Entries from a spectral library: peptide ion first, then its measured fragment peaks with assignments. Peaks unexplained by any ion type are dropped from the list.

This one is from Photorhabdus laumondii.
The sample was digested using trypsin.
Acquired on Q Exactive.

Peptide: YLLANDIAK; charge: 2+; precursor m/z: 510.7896
136.08=100% = immonium Y; 744.43=91% = y7; 249.16=80% = a2; 86.10=79% = immonium L/I; 277.15=28% = b2;
631.34=24% = y6; 414.20=19% = internal LAND; 301.11=8% = internal AND; 218.15=8% = y2; 147.11=7% = y1;
857.51=7% = y8; 560.31=7% = y5; 129.10=6% = y1-H2O; 331.24=5% = y3; 446.27=3% = y4;
84.08=2% = immonium K-NH3
Match probability: 0.99

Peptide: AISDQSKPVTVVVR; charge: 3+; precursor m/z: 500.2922
157.13=100% = a2; 769.49=83% = y7; 657.87=53% = y12^2; 185.13=22% = b2; 216.13=14% = internal SK;
573.37=14% = y5; 331.12=11% = internal SDQ; 418.16=10% = internal SDQS; 548.33=10% = y10-NH3^2; 984.62=9% = y9;
614.36=8% = y11^2; 175.12=7% = y1; 373.26=7% = y3; 203.07=6% = internal SD; 547.84=6% = y10-H2O^2;
472.32=6% = y4; 897.59=6% = y8; 649.37=5% = y12-NH3^2; 244.09=5% = internal DQ; 648.87=5% = y12-H2O^2;
556.84=4% = y10^2; 672.44=4% = y6; 216.10=4% = internal QS; 173.13=4% = internal IS-CO; 385.25=3% = y7^2;
197.13=3% = internal PV; 175.07=3% = internal SD-CO; 274.19=3% = y2; 169.13=3% = internal PV-CO; 449.30=3% = y8^2;
326.18=3% = internal QSK-H2O; 198.09=3% = internal QS-H2O; 714.42=2% = y13^2; 201.12=2% = internal IS; 313.11=2% = internal SDQ-H2O;
257.16=2% = y2-NH3; 272.16=2% = b3; 198.12=2% = internal SK-H2O; 344.19=2% = internal QSK; 492.81=2% = y9^2;
752.47=1% = y7-NH3; 496.31=1% = internal PVTVV
Match probability: 0.99

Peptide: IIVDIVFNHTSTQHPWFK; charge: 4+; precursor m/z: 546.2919
199.18=100% = a2; 577.31=50% = y4; 814.90=36% = y13^2; 227.18=33% = b2; 765.37=32% = y12^2;
201.12=29% = internal DI-CO; 928.96=29% = y15^2; 328.19=28% = internal IVD; 185.17=24% = internal IV-CO; 215.10=22% = internal VD;
229.12=19% = internal DI; 1131.56=18% = y9; 871.45=18% = y14^2; 187.11=17% = internal VD-CO; 634.81=15% = y10^2;
1030.51=13% = y8; 692.33=13% = y11^2 13C; 294.18=13% = y2; 213.16=12% = internal IV; 756.86=11% = y12-NH3^2;
691.83=11% = y11^2; 806.39=11% = y13-NH3^2; 284.14=11% = internal PW; 920.45=9% = y15-NH3^2; 480.26=7% = y3;
1268.62=7% = y10; 714.38=7% = y5; 625.81=7% = y10-H2O^2; 805.90=6% = y13-H2O^2; 756.37=6% = y12-H2O^2;
862.93=6% = y14-NH3^2; 683.32=5% = y11-NH3^2; 543.94=5% = y13^3 13C; 581.30=4% = y14^3; 252.11=4% = internal NH;
919.96=4% = y15-H2O^2; 978.49=4% = y16^2; 431.21=4% = internal PWF; 943.47=4% = y7; 399.17=4% = internal FNH;
1382.67=4% = y11; 262.12=4% = internal FN; 256.14=3% = internal PW-CO; 842.42=3% = y6; 1529.73=3% = y12;
543.61=3% = y13^3; 862.44=3% = y14-H2O^2
Match probability: 0.99

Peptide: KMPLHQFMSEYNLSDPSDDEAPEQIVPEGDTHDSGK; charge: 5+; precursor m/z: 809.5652
1042.44=100% = y10; 753.85=31% = b12^2; 521.73=24% = y10^2; 355.16=20% = internal PEQ; 911.42=17% = b15^2;
804.88=17% = y15^2; 1141.51=16% = y11; 536.92=14% = y15^3; 415.15=13% = internal DPSD; 567.31=13% = internal PEQIV;
468.25=12% = internal PEQI; 1111.99=11% = y21^2; 696.83=11% = b11^2; 615.30=9% = b10^2; 615.22=8% = internal PSDDEA;
816.35=8% = y8; 902.91=7% = b15-NH3^2; 544.19=7% = internal PSDDE; 840.40=6% = y16^2; 1608.76=6% = y15;
571.26=5% = y11^2; 300.12=5% = internal SDP; 644.30=5% = y6; 1024.43=5% = y10-H2O; 853.91=5% = b14^2;
1254.60=5% = y12; 1229.58=5% = b10; 1218.53=4% = b21^2; 682.83=4% = y13-H2O^2; 745.34=4% = b12-NH3^2;
1183.01=4% = b20^2; 945.39=4% = y9; 902.42=4% = b15-H2O^2; 1821.83=4% = b15; 291.17=4% = y3;
1013.51=4% = b8; 278.11=4% = internal YN; 1392.65=4% = b11; 1118.49=3% = b19^2; 742.00=3% = y21^3 13C;
1209.53=3% = b21-H2O^2; 801.88=3% = b13-NH3^2; 282.11=2% = internal SDP-H2O; 1103.48=2% = y21-NH3^2; 882.46=2% = b7;
845.40=2% = b14-NH3^2; 606.29=2% = b10-H2O^2; 741.66=2% = y21^3; 406.19=2% = y4; 962.43=2% = y18^2;
1063.46=2% = y20^2; 801.39=2% = b13-H2O^2; 735.40=2% = b6; 543.26=2% = y5; 298.14=2% = internal EAP;
744.85=2% = b12-H2O^2; 1019.94=2% = y19^2; 426.20=2% = internal APEQ; 1100.53=2% = b9; 844.90=2% = b14-H2O^2;
560.60=2% = y16^3; 341.22=2% = internal QIV; 507.26=2% = b8^2
Match probability: 0.99

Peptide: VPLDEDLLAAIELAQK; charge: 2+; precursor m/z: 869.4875
843.49=100% = y8; 819.95=90% = y15^2; 956.58=67% = y9; 197.13=63% = b2; 1428.76=58% = y13;
772.46=54% = y7; 326.17=43% = internal PLD; 570.24=42% = internal PLDED; 346.21=41% = y3; 169.13=40% = a2;
1541.85=39% = y14; 588.34=37% = y5; 459.29=36% = y4; 1184.69=32% = y11; 455.21=32% = internal PLDE;
701.42=32% = y6; 1069.66=31% = y10; 183.15=31% = internal PL-CO; 683.32=30% = internal PLDEDL; 669.31=29% = b6;
1313.73=25% = y12; 275.17=24% = y2; 258.14=24% = y2-NH3; 1037.55=22% = b10; 425.24=21% = b4;
147.11=21% = y1; 211.14=20% = internal PL; 782.39=18% = b7; 966.51=15% = b9; 310.21=15% = b3;
754.39=15% = a7; 129.10=14% = y1-H2O; 257.16=14% = y2-H2O; 554.28=13% = b5; 895.48=13% = b8;
243.13=10% = internal IE; 130.09=10% = y1-NH3; 1279.68=9% = b12; 473.19=9% = internal LDED; 526.29=8% = a5;
860.98=8% = precursor-H2O^2 13C; 1150.64=8% = b11; 314.17=7% = internal AIE; 200.10=6% = internal AQ; 651.30=6% = b6-H2O;
570.33=6% = y5-H2O; 811.45=6% = y15-H2O^2 13C; 1638.90=6% = y15; 456.21=6% = internal PLDE 13C; 185.13=5% = internal LA;
385.21=5% = internal AAIE; 860.48=5% = precursor-H2O^2; 810.95=5% = y15-H2O^2; 229.12=5% = internal LD; 360.10=4% = internal DED;
215.14=4% = internal IE-CO; 245.08=4% = internal DE; 313.19=4% = internal LAQ
Match probability: 0.99